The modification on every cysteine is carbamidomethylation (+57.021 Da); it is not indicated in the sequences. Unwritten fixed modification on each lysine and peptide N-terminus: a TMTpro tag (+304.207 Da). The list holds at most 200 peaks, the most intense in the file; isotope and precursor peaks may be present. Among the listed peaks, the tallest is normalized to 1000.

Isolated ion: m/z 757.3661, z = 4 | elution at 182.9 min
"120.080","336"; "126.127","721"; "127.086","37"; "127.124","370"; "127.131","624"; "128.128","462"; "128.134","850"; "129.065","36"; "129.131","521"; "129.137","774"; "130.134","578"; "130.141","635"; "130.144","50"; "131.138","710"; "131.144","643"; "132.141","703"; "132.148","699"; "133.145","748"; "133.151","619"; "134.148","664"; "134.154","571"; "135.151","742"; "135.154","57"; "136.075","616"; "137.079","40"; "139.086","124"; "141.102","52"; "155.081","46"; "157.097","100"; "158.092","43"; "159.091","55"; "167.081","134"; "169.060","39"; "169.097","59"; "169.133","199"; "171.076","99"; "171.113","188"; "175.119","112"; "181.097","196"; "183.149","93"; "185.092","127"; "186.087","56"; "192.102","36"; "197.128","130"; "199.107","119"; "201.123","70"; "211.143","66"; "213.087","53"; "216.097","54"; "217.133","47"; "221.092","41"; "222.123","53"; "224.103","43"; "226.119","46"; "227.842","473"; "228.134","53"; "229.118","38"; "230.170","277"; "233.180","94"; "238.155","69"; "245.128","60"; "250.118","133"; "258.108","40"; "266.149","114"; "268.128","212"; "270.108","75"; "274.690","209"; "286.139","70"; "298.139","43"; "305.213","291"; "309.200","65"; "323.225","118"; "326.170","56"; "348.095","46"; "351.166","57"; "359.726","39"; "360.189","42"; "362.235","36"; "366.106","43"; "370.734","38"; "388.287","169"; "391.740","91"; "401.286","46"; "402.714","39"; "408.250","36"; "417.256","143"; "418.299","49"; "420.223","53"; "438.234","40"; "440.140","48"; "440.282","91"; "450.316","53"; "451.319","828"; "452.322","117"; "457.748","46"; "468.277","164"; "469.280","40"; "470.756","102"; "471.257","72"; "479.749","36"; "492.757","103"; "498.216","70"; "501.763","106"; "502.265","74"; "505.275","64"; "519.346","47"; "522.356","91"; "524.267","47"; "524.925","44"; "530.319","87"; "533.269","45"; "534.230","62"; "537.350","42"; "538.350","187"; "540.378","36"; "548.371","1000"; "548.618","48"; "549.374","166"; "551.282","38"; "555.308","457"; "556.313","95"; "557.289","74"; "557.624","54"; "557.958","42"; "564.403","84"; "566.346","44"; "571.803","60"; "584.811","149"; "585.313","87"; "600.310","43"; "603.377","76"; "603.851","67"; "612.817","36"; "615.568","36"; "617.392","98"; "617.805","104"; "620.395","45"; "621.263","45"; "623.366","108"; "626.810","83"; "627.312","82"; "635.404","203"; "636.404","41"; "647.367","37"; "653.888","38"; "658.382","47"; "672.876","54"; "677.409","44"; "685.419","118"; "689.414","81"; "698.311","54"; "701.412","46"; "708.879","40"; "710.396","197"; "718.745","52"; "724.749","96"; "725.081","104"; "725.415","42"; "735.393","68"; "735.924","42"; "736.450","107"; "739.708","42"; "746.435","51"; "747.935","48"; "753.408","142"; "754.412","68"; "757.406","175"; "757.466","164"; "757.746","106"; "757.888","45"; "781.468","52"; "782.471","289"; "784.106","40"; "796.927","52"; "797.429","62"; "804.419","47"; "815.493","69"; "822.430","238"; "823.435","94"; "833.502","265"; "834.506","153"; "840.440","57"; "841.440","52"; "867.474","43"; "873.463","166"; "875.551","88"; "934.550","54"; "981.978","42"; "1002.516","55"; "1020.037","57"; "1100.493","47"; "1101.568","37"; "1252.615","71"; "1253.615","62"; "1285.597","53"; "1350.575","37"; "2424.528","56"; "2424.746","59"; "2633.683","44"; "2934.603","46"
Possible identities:
1. YSPTSPTYS[+79.9663]PTS[+79.9663]PVYTPTSPK | 45%
2. YSPTSPT[+79.9663]YS[+79.9663]PTSPVYTPTSPK | 10%
3. YSPTS[+79.9663]PTYS[+79.9663]PTSPVYTPTSPK | 5%
4. YSPTSPT[+79.9663]YSPTS[+79.9663]PVYTPTSPK | 5%
These differ only in where the modification sits.
Assignments, taking the likeliest candidate: 126.127: reporter, 127.124: reporter, 127.131: reporter, 128.128: reporter, 128.134: reporter, 129.131: reporter, 129.137: reporter, 130.134: reporter, 130.141: reporter, 130.144: reporter, 131.138: reporter, 131.144: reporter, 132.141: reporter, 132.148: reporter, 133.145: reporter, 133.151: reporter, 134.148: reporter, 134.154: reporter, 135.151: reporter, 135.154: reporter, 136.075: Imm-Y, 137.079: Imm-Y M+1, 268.128: internal SPT-H2O, 274.690: y2^2, 286.139: internal SPT, 305.213: whole tag, 309.200: y3-H2O^2, 348.095: internal S[+79.9663]PT-H2O, 359.726: y4-H2O^2, 360.189: internal PVY, 366.106: internal S[+79.9663]PT, 408.250: y5-H2O^2, 417.256: y5^2, 440.282: a1, 451.319: y1, 452.322: y1 M+1, 468.277: b1, 469.280: b1 M+1, 548.371: y2, 549.374: y2 M+1, 555.308: b2, 556.313: b2 M+1, 617.392: y3-H2O, 635.404: y3, 636.404: y3 M+1, 647.367: y9^2, 725.415: a4, 735.393: b4-H2O, 736.450: y4, 753.408: b4, 754.412: b4 M+1, 815.493: y5-H2O, 822.430: b5-H2O, 823.435: b5-H2O M+1, 833.502: y5, 834.506: y5 M+1, 840.440: b5, 841.440: b5 M+1, 934.550: y6

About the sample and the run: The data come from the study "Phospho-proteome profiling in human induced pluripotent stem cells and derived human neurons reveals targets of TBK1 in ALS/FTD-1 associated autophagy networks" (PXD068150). The biological material was derived from Homo sapiens. Conditions of this sample: method: TMTpro 18-plex, Orbitrap HCD MS2. Digested with trypsin. Fragmentation technique: HCD.